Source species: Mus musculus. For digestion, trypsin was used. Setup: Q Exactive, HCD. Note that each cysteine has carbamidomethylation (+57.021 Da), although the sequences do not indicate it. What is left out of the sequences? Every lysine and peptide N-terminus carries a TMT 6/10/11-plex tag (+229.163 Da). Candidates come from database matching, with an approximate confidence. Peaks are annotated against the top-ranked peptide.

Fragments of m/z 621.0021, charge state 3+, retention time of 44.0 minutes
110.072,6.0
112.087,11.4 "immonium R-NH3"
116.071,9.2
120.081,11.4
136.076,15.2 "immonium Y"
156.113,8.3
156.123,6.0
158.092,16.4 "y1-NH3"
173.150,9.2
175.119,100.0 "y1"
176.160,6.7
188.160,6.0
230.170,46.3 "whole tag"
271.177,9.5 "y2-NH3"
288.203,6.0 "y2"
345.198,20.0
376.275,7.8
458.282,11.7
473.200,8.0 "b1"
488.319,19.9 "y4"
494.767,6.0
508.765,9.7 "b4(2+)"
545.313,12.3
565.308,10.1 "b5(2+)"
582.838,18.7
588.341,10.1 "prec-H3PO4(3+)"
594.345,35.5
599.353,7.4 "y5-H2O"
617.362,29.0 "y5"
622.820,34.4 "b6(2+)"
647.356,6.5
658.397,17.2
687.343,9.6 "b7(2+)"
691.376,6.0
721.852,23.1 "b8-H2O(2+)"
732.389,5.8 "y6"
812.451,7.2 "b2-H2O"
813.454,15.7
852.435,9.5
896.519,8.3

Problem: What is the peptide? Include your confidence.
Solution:
#1 Y[Phospho]KGELDESLLR	0.99

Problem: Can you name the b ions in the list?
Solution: b1, b4, b5, b6 and b7.

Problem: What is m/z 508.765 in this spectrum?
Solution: m/z 508.765: b4(2+), the first 4 residues (YKGE), charge 2+.

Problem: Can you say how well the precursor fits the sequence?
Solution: The expected m/z is 621.0006, making the error +2.4 ppm.